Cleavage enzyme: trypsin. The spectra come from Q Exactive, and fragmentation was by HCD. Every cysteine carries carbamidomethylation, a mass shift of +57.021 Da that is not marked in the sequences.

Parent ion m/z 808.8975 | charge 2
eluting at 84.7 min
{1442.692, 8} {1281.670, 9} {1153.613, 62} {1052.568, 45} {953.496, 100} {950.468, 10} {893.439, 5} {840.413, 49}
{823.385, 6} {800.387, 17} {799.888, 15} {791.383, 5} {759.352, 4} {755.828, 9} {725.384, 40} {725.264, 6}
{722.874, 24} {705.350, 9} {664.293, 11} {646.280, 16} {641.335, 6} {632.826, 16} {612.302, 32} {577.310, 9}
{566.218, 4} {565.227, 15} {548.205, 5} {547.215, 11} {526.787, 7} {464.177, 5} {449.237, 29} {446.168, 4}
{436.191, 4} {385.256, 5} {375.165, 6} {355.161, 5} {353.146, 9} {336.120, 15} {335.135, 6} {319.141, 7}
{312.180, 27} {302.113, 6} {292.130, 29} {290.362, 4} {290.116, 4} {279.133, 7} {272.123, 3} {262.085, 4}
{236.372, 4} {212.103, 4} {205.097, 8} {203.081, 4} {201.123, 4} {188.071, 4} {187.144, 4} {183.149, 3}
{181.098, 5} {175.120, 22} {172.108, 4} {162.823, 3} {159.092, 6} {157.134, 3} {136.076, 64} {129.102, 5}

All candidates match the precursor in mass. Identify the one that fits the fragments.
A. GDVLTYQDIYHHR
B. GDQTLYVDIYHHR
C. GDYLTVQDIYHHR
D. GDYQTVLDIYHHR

It's D: GDYQTVLDIYHHR. In terms of matched b and y ions, the counts are 9 for A, 8 for B, 11 for C and 18 for D.

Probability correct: 0.99
Matched peaks: 175.120 y1, 312.180 y2, 449.237 y3, 612.302 y4, 725.384 y5, 840.413 y6, 953.496 y7, 1052.568 y8, 526.787 y8 2+, 1153.613 y9, 577.310 y9 2+, 1281.670 y10, 641.335 y10 2+, 722.874 y11 2+, 336.120 b3, 464.177 b4, 565.227 b5, 664.293 b6, 823.385 y6-NH3, 632.826 y10-NH3 2+, 446.168 b4-H2O, 547.215 b5-H2O, 548.205 b5-NH3, 646.280 b6-H2O, 799.888 precursor-H2O 2+, 800.387 precursor-NH3 2+, 201.123 internal TV, 292.130 internal YQ, 136.076 immonium Y